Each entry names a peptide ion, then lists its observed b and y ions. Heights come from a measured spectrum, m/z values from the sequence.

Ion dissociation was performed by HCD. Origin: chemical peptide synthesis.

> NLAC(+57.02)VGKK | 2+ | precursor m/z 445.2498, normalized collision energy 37
m=147.113;h=18 (y1)
m=228.134;h=26 (b2)
m=275.208;h=13 (y2)
m=299.171;h=10 (b3)
m=331.686;h=3 (y6++)
m=332.229;h=34 (y3)
m=388.228;h=2 (y7++)
m=431.298;h=21 (y4)
m=459.202;h=1 (b4)
m=591.328;h=38 (y5)
m=662.365;h=100 (y6)
m=775.449;h=8 (y7)

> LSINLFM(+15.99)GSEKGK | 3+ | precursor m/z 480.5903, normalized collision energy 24
m=201.123;h=21 (b2)
m=204.134;h=3 (y2)
m=303.166;h=1 (y6++)
m=332.229;h=3 (y3)
m=376.684;h=4 (y7++)
m=428.250;h=4 (b4)
m=450.218;h=13 (y8++)
m=461.272;h=1 (y4)
m=506.760;h=11 (y9++)
m=541.334;h=3 (b5)
m=563.782;h=51 (y10++)
m=605.325;h=12 (y6)
m=620.324;h=73 (y11++)
m=663.840;h=100 (y12++)
m=752.361;h=11 (y7)
m=835.438;h=2 (b7)
m=899.429;h=10 (y8)
m=1012.513;h=3 (y9)
m=1126.556;h=3 (y10)

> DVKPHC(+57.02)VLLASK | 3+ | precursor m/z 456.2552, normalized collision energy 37
m=147.113;h=56 (y1)
m=215.103;h=20 (b2)
m=234.145;h=100 (y2)
m=289.158;h=11 (b5++)
m=305.182;h=71 (y3)
m=369.174;h=47 (b6++)
m=418.266;h=44 (y4)
m=418.708;h=18 (b7++)
m=464.258;h=56 (y8++)
m=475.250;h=7 (b8++)
m=512.784;h=27 (y9++)
m=531.350;h=38 (y5)
m=576.832;h=11 (y10++)
m=577.309;h=36 (b5)
m=630.419;h=18 (y6)
m=737.340;h=7 (b6)
m=790.449;h=31 (y7)
m=836.408;h=7 (b7)
m=927.508;h=13 (y8)
m=949.492;h=4 (b8)
m=1024.561;h=4 (y9)

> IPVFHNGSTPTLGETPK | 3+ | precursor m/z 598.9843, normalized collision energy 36
m=147.113;h=15 (y1)
m=211.144;h=13 (b2)
m=244.166;h=100 (y2)
m=310.213;h=3 (b3)
m=322.684;h=1 (y6++)
m=345.213;h=34 (y3)
m=354.695;h=2 (b6++)
m=373.208;h=3 (y7++)
m=421.735;h=44 (y8++)
m=426.722;h=3 (b8++)
m=457.281;h=2 (b4)
m=474.256;h=6 (y4)
m=531.277;h=62 (y5)
m=594.340;h=6 (b5)
m=644.361;h=56 (y6)
m=669.836;h=14 (y13++)
m=708.383;h=4 (b6)
m=743.370;h=10 (y14++)
m=745.409;h=51 (y7)
m=765.404;h=5 (b7)
m=792.904;h=3 (y15++)
m=841.431;h=15 (y16++)
m=842.462;h=78 (y8)
m=852.436;h=5 (b8)
m=943.509;h=7 (y9)
m=953.484;h=4 (b9)
m=1030.542;h=4 (y10)
m=1087.563;h=8 (y11)
m=1151.584;h=2 (b11)
m=1201.606;h=14 (y12)
m=1338.665;h=5 (y13)

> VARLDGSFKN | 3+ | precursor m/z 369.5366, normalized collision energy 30
m=133.061;h=100 (y1)
m=171.113;h=44 (b2)
m=261.156;h=73 (y2)
m=327.214;h=29 (b3)
m=408.224;h=29 (y3)
m=468.749;h=18 (y8++)
m=495.256;h=42 (y4)
m=504.267;h=96 (y9++)
m=552.278;h=16 (y5)
m=555.325;h=22 (b5)
m=612.346;h=22 (b6)
m=699.378;h=22 (b7)

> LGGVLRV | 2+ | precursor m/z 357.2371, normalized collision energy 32
m=171.113;h=8 (b2)
m=228.134;h=3 (b3)
m=274.187;h=2 (y2)
m=327.203;h=2 (b4)
m=387.271;h=10 (y3)
m=486.340;h=4 (y4)
m=543.361;h=25 (y5)
m=600.383;h=100 (y6)